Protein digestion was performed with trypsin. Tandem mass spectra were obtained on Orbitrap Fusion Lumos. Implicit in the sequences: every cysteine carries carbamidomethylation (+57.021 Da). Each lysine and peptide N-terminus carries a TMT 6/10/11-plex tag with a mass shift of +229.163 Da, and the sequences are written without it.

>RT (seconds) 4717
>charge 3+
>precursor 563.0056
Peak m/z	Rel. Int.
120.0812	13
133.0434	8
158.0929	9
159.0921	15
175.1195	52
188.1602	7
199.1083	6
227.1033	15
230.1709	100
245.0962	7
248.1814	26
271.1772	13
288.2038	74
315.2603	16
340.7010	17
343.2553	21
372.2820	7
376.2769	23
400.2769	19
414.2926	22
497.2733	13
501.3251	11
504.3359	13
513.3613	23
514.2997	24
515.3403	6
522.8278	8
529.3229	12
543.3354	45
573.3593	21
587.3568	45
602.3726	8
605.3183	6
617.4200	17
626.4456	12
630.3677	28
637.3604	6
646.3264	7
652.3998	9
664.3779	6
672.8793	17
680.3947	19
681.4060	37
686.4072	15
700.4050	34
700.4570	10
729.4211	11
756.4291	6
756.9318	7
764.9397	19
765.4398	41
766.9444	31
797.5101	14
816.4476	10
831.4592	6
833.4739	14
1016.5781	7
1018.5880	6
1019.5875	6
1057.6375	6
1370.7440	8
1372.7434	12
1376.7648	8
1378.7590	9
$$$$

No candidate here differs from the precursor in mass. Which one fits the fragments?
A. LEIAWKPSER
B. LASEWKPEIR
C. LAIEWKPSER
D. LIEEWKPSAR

The answer is B, LASEWKPEIR.

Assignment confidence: 99%
Ion assignments: y1-NH3 = 158.0929, immonium W = 159.0921, y1 = 175.1195, cleaved tag = 230.1709, y2-NH3 = 271.1772, y2 = 288.2038, a1 = 315.2603, b1 = 343.2553, b2 = 414.2926, y4-NH3 = 497.2733, b3 = 501.3251, y4 = 514.2997, y6(2+) = 529.3229, b6(2+) = 587.3568, a4 = 602.3726, b4 = 630.3677, y8(2+) = 637.3604, y9(2+) = 672.8793, b8(2+) = 700.4050, b5 = 816.4476, y6 = 1057.6375